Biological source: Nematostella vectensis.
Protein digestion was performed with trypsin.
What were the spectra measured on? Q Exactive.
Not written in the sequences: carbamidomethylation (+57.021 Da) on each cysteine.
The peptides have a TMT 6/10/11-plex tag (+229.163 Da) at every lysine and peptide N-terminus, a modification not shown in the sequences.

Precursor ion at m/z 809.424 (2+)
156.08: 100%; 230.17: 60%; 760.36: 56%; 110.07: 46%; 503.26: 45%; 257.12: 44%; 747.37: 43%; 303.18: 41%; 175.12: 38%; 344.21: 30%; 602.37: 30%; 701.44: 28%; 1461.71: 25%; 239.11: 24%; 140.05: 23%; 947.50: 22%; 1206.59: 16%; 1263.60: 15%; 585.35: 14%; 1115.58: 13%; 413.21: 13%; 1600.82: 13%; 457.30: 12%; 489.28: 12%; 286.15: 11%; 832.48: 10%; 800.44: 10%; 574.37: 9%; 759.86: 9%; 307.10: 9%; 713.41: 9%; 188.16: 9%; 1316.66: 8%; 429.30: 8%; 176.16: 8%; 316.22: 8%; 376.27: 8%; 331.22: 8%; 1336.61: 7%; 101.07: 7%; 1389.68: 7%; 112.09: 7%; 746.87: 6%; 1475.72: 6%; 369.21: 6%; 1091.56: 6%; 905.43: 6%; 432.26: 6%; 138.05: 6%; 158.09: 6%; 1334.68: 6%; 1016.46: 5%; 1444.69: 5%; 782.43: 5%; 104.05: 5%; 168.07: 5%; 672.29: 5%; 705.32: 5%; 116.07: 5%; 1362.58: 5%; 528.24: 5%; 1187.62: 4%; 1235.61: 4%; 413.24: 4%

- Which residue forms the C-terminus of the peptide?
  Arginine [R].

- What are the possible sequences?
  NLQQSISDAEQR
Confidence: very strong, 99%
Close rivals: none

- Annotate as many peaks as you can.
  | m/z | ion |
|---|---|
| 101.07 | Imm-Q |
| 112.09 | Imm-R-NH3 |
| 158.09 | y1-NH3 |
| 175.12 | y1 |
| 230.17 | whole tag |
| 286.15 | y2-NH3 |
| 303.18 | y2 |
| 316.22 | a1 |
| 344.21 | b1 |
| 429.30 | a2 |
| 457.30 | b2 |
| 503.26 | y4 |
| 585.35 | b3 |
| 705.32 | y6 |
| 713.41 | b4 |
| 782.43 | b5-H2O |
| 800.44 | b5 |
| 905.43 | y8 |
| 1016.46 | y9-NH3 |
| 1115.58 | b8 |

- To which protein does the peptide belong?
  Keratin, type II cytoskeletal 1 (KRT1, P04264, Homo sapiens), residues 421 to 432.